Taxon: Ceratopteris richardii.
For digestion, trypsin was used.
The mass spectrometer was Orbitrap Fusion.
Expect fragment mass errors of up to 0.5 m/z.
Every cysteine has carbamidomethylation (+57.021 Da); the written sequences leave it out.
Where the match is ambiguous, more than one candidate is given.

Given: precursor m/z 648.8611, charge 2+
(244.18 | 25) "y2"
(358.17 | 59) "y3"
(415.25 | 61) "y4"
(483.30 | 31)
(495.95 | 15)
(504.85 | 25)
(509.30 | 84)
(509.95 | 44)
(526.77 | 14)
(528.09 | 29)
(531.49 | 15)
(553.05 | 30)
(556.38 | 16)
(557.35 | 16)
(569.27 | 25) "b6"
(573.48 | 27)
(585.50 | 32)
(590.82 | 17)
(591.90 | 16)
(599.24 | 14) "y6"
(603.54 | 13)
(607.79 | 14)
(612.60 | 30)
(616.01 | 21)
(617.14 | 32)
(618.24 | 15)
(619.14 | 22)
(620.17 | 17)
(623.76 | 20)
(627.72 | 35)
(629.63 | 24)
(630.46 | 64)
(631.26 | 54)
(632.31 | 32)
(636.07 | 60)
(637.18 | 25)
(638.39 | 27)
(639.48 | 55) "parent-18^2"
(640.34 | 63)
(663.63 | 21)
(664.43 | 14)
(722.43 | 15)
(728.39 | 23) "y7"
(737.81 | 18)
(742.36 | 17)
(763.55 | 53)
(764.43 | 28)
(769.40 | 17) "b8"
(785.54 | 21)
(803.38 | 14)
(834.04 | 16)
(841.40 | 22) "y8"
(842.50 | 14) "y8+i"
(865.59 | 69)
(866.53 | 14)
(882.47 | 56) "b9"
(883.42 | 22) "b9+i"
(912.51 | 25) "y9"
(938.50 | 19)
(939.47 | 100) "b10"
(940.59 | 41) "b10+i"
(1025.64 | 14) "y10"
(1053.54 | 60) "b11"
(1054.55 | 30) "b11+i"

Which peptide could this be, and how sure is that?
GVDIAIEALGNPK
ID confidence: 99%

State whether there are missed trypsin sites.
Zero missed sites.

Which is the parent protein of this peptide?
Enoyl reductase (ER) domain-containing protein (KP509_10G029000, A0A8T2TTW2), residues 300 to 312.

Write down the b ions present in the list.
b6, b8, b9, b10 and b11.